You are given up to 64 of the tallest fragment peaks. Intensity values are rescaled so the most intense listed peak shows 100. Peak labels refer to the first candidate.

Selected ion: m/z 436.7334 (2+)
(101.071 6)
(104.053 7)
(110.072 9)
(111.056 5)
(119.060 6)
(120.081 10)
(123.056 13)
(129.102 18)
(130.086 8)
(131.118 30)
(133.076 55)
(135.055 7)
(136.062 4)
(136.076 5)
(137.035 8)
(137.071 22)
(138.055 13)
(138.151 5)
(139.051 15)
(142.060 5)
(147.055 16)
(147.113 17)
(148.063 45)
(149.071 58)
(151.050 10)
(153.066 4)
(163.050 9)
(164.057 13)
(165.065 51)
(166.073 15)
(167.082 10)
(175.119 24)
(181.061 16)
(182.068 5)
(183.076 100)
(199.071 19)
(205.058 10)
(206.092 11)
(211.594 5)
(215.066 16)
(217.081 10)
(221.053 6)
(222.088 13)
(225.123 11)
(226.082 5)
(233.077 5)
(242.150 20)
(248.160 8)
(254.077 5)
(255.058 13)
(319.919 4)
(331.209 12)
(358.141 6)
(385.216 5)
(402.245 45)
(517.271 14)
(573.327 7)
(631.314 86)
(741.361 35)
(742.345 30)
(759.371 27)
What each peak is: 101.071 is immonium Q, 175.119 is y1, 225.123 is b2-NH3, 242.150 is b2, 331.209 is y3, 385.216 is y4-NH3, 402.245 is y4, 517.271 is y5, 631.314 is y6, 741.361 is y7-H2O, 742.345 is y7-NH3, 759.371 is y7
Call: IQNDAGVR
Estimated confidence: secure, 98%
PTMs: none; Elemental formula: C35H61N13O13; Calculated mass: 871.4512 Da; Error: +1.2 ppm; Explained intensity: 29%; Bond coverage: 6 of 7; Residues the ladder does not order: G6-V7

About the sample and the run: Sample source (organism): Danio rerio. The sample: material: larval heads. Peptides were generated by digestion with trypsin. Spectrometer: Q Exactive. Fragments with a clear isotope pattern were recalculated as singly charged ions.